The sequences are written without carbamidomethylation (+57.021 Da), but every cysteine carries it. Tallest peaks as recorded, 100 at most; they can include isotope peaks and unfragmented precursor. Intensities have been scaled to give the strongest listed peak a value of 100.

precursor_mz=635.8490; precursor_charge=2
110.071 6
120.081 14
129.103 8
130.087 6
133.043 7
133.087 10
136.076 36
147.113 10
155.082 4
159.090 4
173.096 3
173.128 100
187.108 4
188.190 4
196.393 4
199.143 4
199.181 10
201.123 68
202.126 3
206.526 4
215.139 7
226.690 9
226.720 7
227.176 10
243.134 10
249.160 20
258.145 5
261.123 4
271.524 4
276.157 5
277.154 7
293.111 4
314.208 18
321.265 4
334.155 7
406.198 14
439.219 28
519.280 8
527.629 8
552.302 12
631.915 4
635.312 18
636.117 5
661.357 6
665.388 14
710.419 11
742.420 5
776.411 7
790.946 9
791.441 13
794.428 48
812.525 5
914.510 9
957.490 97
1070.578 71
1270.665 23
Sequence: SLLYELLYEK
Certainty: secure, 99%
Formula: C61H95N11O18
Monoisotopic mass: 1269.6857 Da
Explained intensity: 74%
Bond coverage: 8 of 9
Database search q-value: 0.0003
Protein's organism: Homo sapiens
Termini: one end was not made by the enzyme
Order not shown by the fragments: S1-L2
Peak assignments:
y1 147.113
y2 276.157
y3 439.219
y4 552.302
y5 665.388
y6 794.428
y7 957.490
y8 1070.578
b2 201.123
b3 314.208
y1-H2O 129.103
y1-NH3 130.087
y2-H2O 258.145
y6-H2O 776.411
a2 173.128
int. LL-CO 199.181
int. EL-CO 215.139
int. LL 227.176
int. EL 243.134
int. LY-CO 249.160
int. LY 277.154
int. YE 293.111
int. LYE 406.198
int. LLYE 519.280
immonium Y 136.076
b2 iso1 202.126

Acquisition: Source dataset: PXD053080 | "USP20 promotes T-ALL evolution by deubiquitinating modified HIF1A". The sample derives from Homo sapiens. Conditions of this sample: material: cell lysate immunoprecipitate; genotype: USP20-Flag overexpression; treatment: anti-Flag (USP20-Flag) pull-down. The proteins had been digested by trypsin. Run on Orbitrap Exploris 480. The software merged each recognised isotope cluster into one peak at charge 1.